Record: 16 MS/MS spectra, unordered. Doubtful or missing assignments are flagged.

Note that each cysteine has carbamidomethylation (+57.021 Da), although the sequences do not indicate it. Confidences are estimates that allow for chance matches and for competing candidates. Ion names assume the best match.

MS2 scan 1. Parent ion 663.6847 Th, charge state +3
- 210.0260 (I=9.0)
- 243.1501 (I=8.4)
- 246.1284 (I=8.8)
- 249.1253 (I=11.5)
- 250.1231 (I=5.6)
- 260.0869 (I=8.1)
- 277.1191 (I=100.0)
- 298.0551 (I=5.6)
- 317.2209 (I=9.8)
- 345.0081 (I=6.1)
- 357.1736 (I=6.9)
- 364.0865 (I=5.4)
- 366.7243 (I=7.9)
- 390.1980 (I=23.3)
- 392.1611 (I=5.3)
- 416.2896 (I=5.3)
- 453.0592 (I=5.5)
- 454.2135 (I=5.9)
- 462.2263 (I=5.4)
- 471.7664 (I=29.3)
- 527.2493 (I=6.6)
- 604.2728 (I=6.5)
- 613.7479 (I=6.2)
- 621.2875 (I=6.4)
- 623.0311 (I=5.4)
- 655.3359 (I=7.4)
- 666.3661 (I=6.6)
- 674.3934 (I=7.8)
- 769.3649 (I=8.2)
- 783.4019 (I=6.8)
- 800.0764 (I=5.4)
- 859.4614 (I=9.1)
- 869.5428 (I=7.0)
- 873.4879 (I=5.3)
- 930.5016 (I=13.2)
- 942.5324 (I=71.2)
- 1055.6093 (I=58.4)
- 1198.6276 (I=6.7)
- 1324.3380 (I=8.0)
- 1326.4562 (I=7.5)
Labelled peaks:
357.1736 b3
655.3359 b6
674.3934 y6
783.4019 b7
859.4614 y8
930.5016 y9
Possible sequences:
  LNELGQQYIANADLSALR [probable]
Elemental formula: C86H141N25O29; Explained intensity: 10%; Bonds covered: 6 of 17; Residues the ladder does not order: L1-E3, L4-Q6, Y8-I9, N11-A12, D13-R18

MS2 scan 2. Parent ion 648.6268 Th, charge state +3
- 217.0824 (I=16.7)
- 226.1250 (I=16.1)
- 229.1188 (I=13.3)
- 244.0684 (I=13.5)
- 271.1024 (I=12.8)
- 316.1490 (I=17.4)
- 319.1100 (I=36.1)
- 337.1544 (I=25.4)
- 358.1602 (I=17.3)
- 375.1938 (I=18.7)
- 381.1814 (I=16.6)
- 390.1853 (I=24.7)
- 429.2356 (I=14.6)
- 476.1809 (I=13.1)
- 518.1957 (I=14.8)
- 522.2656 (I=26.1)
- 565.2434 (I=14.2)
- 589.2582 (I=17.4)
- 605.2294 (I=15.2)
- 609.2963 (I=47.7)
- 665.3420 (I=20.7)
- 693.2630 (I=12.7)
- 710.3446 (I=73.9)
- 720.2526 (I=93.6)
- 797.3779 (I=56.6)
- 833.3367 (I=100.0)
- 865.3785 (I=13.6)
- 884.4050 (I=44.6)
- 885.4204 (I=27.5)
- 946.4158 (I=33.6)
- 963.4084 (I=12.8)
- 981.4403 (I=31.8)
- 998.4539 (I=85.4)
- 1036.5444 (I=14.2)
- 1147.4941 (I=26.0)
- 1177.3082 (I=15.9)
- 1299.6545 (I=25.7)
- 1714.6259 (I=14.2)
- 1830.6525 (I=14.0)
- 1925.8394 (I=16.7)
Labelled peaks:
229.1188 b2
316.1490 int(SDL)
358.1602 b3
375.1938 y3
390.1853 y7-H2O^2
429.2356 int(SDLL)
476.1809 int(CSDL)
518.1957 b4
522.2656 y4
605.2294 b5
609.2963 y5
710.3446 y6
720.2526 b6
797.3779 y7
833.3367 b7
884.4050 y8
946.4158 b8
981.4403 y9-NH3
998.4539 y9
1147.4941 b10
Possible sequences:
  IDECSDLLNSSTSFNNK [confident]
Elemental formula: C79H126N22O33S; Explained intensity: 68%; Bonds covered: 13 of 16; Residues the ladder does not order: I1-D2, N15-K17

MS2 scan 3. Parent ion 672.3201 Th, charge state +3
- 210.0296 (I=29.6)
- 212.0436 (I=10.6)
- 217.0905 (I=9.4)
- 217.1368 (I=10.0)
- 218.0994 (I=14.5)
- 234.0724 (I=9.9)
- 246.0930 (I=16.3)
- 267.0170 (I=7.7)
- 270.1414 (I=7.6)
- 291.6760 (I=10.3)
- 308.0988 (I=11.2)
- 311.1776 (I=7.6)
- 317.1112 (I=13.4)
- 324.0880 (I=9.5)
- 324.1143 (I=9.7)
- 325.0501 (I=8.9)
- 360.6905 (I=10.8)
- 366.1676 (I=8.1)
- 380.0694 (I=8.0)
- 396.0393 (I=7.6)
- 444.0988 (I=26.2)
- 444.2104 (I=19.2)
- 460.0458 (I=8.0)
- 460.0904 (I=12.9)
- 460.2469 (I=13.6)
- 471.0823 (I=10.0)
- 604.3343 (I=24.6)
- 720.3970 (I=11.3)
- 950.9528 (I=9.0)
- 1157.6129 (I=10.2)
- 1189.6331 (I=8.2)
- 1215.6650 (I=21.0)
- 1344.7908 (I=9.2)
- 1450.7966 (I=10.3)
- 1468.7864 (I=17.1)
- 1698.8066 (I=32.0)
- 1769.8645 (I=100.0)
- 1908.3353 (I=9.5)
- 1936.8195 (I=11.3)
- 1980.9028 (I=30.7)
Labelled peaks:
218.0994 a2
246.0930 b2
604.3343 y9^2
950.9528 y15^2
1189.6331 y9-H2O
1468.7864 y11
1698.8066 y13
1769.8645 y14
Possible sequences:
  NMADDFNPLENYFIRR [probable]
Elemental formula: C89H131N25O27S; Explained intensity: 36%; Bonds covered: 5 of 15; Residues the ladder does not order: F6-N7, P8-R16

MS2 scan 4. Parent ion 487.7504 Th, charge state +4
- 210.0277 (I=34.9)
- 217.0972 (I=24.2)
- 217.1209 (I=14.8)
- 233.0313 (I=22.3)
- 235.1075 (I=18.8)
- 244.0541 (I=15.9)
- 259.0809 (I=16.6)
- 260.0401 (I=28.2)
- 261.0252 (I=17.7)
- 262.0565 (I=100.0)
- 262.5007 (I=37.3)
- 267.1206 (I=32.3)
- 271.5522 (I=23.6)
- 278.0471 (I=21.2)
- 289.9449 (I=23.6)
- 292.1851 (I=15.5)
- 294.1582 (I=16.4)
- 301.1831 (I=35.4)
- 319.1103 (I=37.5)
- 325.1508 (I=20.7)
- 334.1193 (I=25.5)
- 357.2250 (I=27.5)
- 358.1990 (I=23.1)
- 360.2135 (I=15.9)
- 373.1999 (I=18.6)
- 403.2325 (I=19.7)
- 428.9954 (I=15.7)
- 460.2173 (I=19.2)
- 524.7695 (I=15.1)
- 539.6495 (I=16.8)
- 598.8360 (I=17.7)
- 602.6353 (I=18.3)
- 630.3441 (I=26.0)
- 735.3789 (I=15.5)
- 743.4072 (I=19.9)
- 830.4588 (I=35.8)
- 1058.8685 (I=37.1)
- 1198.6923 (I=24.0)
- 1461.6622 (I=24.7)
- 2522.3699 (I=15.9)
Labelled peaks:
267.1206 a2
524.7695 y8-H2O^2
735.3789 b6
Possible sequences:
  MYLAQKFPENRFFEK [possible]

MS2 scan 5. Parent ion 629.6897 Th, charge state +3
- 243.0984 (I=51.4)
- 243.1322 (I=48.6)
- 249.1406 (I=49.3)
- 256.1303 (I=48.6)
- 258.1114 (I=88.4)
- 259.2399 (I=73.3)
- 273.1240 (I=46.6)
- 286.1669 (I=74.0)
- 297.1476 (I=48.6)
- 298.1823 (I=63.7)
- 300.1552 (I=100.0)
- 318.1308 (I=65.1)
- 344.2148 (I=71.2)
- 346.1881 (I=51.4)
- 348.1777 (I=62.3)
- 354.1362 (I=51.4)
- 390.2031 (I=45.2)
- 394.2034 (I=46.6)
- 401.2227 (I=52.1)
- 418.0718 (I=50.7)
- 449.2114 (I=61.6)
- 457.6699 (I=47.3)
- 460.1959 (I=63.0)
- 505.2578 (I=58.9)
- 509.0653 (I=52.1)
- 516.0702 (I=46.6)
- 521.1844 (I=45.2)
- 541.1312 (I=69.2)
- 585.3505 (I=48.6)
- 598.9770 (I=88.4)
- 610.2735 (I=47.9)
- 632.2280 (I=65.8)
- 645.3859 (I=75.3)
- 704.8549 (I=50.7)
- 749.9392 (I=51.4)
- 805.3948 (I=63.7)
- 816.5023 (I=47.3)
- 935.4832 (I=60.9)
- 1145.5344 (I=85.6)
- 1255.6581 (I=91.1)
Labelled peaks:
300.1552 b3
585.3505 y13^2
645.3859 y7
749.9392 y16-H2O^2
805.3948 b8
Possible sequences:
  DALAYLASPAVVAASAVLGK [possible]

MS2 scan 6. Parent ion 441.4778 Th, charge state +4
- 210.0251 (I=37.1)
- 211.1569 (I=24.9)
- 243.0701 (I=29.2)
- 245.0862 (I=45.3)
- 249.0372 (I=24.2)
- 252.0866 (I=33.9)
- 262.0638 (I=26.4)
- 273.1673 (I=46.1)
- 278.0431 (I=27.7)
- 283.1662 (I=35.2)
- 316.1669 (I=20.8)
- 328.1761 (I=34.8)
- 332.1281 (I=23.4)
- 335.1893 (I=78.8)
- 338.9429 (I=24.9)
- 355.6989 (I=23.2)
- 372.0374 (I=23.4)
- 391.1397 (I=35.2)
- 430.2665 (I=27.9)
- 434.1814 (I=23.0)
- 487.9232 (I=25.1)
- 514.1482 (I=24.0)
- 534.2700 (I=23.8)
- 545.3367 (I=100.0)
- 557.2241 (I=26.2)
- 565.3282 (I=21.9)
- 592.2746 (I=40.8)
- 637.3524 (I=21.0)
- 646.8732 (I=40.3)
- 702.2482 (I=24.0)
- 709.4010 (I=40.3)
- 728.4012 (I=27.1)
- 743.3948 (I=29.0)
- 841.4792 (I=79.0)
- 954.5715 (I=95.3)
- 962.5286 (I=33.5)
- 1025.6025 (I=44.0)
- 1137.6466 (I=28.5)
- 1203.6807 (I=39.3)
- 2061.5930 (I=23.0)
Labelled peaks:
283.1662 y4^2
565.3282 y4
637.3524 y10^2
728.4012 y5
743.3948 y12-H2O^2
841.4792 y6
954.5715 y7
1025.6025 y8
Possible sequences:
  TGTETM[+15.9949]TALLYPHRR [probable]
Elemental formula: C75H123N23O24S; Explained intensity: 25%; Bonds covered: 6 of 14; Residues the ladder does not order: T1-T5, M6-T7, P12-R15

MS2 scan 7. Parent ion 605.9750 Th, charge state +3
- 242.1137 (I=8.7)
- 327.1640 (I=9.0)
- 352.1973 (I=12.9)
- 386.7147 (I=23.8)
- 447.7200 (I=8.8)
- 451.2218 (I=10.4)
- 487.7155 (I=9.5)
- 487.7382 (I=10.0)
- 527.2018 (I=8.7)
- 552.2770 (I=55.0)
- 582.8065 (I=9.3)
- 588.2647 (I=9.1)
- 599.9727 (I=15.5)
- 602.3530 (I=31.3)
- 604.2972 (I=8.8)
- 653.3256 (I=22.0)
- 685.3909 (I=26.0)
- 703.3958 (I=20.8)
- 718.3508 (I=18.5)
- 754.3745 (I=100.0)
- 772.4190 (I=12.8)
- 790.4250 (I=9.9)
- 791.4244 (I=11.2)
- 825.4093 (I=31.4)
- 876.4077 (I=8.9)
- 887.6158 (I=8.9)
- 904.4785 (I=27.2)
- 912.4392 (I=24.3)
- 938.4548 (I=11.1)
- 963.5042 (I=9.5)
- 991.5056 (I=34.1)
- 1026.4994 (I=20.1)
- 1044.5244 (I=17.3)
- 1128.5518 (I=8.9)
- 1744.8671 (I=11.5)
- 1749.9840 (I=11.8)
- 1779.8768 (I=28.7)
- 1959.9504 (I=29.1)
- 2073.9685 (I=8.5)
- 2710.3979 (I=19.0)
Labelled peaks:
327.1640 y5^2
352.1973 b7^2
386.7147 b8-H2O^2
447.7200 y8-H2O^2
451.2218 y3
487.7382 b10-NH3^2
552.2770 y4
599.9727 prec-H2O^3
602.3530 b6
653.3256 y5
685.3909 b7-H2O
703.3958 b7
754.3745 y6
772.4190 b8-H2O
790.4250 b8
825.4093 y7
904.4785 b9
912.4392 y8
963.5042 a10
991.5056 b10
1026.4994 y9
1044.5244 b11-H2O
Possible sequences:
  KATTSITSNSATTTFER [confident]
Elemental formula: C75H126N22O30; Explained intensity: 70%; Bonds covered: 9 of 16; Residues the ladder does not order: K1-I6, F15-R17

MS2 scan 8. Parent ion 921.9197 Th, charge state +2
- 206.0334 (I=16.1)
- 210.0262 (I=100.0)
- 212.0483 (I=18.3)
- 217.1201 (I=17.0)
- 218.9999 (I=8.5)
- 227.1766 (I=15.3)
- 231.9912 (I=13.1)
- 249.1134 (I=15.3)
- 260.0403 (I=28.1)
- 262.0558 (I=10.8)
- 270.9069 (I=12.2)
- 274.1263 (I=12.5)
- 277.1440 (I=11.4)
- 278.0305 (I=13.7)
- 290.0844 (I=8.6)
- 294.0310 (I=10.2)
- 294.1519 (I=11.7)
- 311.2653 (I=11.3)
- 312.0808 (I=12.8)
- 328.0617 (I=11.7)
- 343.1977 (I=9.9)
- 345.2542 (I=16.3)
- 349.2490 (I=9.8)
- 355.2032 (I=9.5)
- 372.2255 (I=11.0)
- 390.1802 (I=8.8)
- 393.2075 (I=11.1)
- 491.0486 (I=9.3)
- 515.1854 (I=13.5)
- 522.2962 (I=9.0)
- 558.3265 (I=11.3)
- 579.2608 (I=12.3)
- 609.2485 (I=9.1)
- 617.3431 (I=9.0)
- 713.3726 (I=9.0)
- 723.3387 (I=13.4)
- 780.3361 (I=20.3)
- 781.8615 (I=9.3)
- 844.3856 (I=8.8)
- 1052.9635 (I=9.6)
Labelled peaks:
579.2608 y5
780.3361 y8
Possible sequences:
  ITLQFCNWGGSSEGMR [possible]

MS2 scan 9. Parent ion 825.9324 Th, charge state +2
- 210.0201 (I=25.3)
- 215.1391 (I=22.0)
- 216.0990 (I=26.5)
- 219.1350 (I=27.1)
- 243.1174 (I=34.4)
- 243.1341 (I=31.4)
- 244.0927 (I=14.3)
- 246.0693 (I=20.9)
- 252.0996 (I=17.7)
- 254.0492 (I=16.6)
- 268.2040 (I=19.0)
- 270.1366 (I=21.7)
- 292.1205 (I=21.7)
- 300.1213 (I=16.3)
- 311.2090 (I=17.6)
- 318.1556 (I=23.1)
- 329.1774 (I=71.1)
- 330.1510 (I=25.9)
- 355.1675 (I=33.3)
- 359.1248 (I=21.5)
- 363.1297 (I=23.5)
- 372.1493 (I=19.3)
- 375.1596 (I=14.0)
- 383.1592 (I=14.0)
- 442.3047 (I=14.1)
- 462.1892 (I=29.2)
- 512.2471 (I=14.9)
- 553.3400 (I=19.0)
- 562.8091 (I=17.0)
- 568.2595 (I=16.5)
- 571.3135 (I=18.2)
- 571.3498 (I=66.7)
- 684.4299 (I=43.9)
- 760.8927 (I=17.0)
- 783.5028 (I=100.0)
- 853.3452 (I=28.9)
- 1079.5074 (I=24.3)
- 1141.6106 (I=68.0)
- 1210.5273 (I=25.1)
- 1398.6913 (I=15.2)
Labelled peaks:
215.1391 int(LE-CO)
216.0990 int(QS)
219.1350 y2
243.1341 int(LE)
244.0927 int(NE)
311.2090 b3-H2O
329.1774 y3-H2O
442.3047 b4
553.3400 b5-H2O
562.8091 b10-NH3^2
571.3135 b10^2
571.3498 b5
684.4299 b6
783.5028 b7
1141.6106 b10
Possible sequences:
  KSILELVNEDYQSI [probable]
Elemental formula: C73H119N17O26; Explained intensity: 51%; Bonds covered: 6 of 13; Residues the ladder does not order: K1-L4, N8-D10, Y11-Q12, S13-I14

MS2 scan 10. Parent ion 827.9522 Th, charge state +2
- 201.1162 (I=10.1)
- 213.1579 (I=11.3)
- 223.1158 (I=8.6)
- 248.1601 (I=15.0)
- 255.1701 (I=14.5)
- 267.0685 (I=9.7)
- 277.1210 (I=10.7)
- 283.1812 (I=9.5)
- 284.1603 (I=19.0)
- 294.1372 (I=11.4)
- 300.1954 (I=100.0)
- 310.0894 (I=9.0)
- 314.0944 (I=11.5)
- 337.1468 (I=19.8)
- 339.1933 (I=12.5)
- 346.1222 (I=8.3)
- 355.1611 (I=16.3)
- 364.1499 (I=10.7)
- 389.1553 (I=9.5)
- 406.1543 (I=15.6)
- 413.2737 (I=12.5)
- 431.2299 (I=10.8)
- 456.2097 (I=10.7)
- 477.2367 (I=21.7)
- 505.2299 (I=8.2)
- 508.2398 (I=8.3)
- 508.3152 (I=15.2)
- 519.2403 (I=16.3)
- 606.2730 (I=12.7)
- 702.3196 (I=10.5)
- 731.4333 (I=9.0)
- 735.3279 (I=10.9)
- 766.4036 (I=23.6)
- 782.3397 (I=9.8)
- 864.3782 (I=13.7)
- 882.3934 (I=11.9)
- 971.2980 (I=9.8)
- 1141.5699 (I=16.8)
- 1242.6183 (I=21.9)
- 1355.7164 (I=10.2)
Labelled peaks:
248.1601 y2
300.1954 b3
364.1499 int(TDF)
413.2737 b4
477.2367 int(LTDF)
505.2299 int(DFLE)
508.3152 y4
766.4036 y6
1141.5699 y9
1242.6183 y10
1355.7164 y11
Possible sequences:
  SIVLTDFLEEFITK [probable]
Elemental formula: C78H123N15O24; Explained intensity: 43%; Bonds covered: 6 of 13; Residues the ladder does not order: S1-V3, D6-L8, F11-I12, T13-K14

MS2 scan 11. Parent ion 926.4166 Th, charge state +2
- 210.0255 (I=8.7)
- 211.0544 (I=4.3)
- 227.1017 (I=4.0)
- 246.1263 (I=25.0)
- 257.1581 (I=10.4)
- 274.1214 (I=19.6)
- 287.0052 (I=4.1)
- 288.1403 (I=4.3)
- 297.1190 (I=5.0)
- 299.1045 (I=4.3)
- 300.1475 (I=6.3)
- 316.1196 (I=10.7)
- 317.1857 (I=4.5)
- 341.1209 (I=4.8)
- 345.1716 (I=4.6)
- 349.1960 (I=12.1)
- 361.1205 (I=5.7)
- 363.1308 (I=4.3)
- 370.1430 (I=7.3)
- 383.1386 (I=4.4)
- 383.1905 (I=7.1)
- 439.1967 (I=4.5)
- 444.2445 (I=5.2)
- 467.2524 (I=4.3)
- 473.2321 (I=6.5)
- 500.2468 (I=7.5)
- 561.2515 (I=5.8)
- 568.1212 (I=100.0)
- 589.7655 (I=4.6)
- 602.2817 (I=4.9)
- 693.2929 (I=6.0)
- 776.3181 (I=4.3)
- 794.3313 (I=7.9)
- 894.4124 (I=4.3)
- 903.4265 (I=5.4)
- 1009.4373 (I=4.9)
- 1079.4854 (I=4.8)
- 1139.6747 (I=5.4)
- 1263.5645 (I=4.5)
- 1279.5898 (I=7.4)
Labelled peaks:
246.1263 a2
274.1214 b2
349.1960 y3
693.2929 y6
776.3181 y7-H2O
794.3313 y7
1079.4854 y10
1263.5645 y12
Possible sequences:
  CLWEALADVTNDDMAK [probable]
Elemental formula: C78H122N20O28S2; Explained intensity: 23%; Bonds covered: 6 of 15; Residues the ladder does not order: C1-L2, W3-E4, A5-L6, A7-V9, N11-D13, M14-K16

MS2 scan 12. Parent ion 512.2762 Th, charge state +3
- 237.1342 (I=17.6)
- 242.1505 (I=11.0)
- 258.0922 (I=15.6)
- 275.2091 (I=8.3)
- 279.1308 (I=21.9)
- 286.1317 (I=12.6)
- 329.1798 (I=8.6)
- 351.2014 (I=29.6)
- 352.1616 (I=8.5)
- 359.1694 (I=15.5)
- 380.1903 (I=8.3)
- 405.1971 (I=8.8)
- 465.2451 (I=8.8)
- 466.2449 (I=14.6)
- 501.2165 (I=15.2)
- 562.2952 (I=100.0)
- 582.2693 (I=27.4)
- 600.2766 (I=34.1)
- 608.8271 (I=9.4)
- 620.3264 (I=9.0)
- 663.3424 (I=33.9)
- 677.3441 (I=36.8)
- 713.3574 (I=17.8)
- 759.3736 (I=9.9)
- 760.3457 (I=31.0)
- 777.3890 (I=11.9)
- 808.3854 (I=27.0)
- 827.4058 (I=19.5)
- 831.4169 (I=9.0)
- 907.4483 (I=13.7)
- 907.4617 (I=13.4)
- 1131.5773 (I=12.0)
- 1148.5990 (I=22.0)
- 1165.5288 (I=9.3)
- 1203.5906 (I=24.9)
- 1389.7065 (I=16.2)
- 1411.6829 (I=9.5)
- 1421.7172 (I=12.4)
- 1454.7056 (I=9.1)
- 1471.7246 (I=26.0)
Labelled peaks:
275.2091 y2
620.3264 y5
677.3441 y6
808.3854 y7
907.4617 y8
1131.5773 b11
1203.5906 y11-H2O
1421.7172 y13
Possible sequences:
  LSLQSVVMGSEEKK [confident]
Elemental formula: C65H115N17O23S; Explained intensity: 19%; Bonds covered: 7 of 13; Residues the ladder does not order: S2-V6, S10-E11

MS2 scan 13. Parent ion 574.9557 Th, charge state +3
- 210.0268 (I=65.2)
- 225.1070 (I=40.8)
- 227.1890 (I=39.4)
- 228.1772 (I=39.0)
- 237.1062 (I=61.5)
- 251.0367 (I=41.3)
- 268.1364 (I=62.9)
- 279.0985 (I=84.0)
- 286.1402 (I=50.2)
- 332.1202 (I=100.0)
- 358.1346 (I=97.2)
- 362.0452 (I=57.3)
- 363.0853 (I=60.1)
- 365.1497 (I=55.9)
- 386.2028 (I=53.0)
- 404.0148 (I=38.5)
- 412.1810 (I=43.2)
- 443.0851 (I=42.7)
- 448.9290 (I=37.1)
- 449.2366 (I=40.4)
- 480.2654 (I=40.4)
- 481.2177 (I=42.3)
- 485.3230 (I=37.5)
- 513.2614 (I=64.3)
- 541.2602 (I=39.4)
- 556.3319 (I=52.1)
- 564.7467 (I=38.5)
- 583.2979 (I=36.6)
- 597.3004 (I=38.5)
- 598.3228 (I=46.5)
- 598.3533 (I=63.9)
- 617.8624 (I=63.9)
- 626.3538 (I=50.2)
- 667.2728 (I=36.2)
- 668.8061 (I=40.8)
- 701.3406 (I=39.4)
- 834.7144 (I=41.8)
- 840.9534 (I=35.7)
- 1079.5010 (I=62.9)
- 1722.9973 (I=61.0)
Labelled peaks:
513.2614 b5
598.3533 a6
626.3538 b6
1079.5010 y9-H2O
Possible sequences:
  NPSTLLPTSSMFWNK [possible]

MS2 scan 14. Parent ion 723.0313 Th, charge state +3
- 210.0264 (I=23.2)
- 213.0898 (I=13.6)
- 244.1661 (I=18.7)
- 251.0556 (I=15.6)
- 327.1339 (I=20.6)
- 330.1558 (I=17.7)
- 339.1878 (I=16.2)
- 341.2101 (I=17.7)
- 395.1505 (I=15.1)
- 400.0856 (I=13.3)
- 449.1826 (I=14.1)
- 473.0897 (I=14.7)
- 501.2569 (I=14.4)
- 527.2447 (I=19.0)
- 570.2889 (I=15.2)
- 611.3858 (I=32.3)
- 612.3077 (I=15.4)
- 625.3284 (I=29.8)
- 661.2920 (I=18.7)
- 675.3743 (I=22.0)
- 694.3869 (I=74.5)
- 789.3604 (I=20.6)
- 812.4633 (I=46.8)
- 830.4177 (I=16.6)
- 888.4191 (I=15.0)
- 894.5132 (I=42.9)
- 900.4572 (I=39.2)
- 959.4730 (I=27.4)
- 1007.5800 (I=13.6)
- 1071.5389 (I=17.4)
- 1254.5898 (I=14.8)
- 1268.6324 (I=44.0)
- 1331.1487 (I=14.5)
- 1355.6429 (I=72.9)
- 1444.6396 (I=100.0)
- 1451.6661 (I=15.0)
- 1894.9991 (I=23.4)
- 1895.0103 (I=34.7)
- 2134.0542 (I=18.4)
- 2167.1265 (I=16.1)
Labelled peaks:
611.3858 b6
625.3284 y5
812.4633 b8
900.4572 y8
1355.6429 y12
1451.6661 y13-H2O
Possible sequences:
  KQAVAISNPDNEAGFSSIYR [possible]

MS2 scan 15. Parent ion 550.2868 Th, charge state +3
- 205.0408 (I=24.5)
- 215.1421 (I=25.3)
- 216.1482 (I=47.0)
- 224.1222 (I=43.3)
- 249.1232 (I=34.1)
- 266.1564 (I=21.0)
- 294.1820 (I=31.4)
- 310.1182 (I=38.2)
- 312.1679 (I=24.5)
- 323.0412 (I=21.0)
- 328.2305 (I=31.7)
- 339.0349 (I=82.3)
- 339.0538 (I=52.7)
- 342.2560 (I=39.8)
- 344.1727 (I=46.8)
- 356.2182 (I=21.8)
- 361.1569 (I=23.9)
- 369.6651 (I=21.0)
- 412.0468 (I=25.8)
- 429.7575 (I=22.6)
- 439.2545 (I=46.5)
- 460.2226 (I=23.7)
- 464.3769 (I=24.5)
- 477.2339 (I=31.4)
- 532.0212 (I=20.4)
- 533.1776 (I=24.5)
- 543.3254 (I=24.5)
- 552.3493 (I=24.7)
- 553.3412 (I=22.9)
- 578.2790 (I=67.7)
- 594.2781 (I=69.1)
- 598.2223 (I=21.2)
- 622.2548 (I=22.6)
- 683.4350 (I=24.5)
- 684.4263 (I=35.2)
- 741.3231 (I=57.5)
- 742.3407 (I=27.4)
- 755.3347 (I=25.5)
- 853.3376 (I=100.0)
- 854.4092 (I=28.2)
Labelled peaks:
215.1421 a2
356.2182 b3
439.2545 b4-H2O
477.2339 y4
578.2790 y5
683.4350 b6
853.3376 y7
Possible sequences:
  ELLTLLIDCTSNEK [probable]
Elemental formula: C70H121N17O26S; Explained intensity: 23%; Bonds covered: 5 of 13; Residues the ladder does not order: E1-L3, T4-L6, D8-C9, S11-K14

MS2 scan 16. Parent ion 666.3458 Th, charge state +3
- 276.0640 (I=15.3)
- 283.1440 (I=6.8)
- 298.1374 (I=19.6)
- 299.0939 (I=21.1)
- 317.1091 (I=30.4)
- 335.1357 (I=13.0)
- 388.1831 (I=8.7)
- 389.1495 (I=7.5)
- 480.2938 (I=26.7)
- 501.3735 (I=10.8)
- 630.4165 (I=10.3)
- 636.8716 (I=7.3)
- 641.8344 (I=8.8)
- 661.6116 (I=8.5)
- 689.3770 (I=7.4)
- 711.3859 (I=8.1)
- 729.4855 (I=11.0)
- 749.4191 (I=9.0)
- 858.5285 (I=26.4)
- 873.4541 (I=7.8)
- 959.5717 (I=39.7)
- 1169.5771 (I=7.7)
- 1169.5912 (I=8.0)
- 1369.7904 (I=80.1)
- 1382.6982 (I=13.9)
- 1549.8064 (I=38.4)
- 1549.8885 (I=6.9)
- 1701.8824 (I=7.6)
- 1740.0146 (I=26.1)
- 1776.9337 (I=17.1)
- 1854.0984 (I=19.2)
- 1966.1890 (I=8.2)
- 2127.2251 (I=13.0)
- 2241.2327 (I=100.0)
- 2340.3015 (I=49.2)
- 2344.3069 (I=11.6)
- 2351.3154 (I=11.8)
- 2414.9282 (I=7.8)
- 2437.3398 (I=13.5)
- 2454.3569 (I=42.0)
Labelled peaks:
335.1357 b3
689.3770 y7
1549.8064 y14
1776.9337 y16
Possible sequences:
  GYNIEEVDKFLAAIESAK [possible]

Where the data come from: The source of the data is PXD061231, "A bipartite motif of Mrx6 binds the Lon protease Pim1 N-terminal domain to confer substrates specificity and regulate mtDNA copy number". organism=Saccharomyces cerevisiae. The digest was prepared with trypsin. The mass spectrometer was impact II. Fragment m/z values are singly charged equivalents where a charge could be assigned, and as recorded otherwise.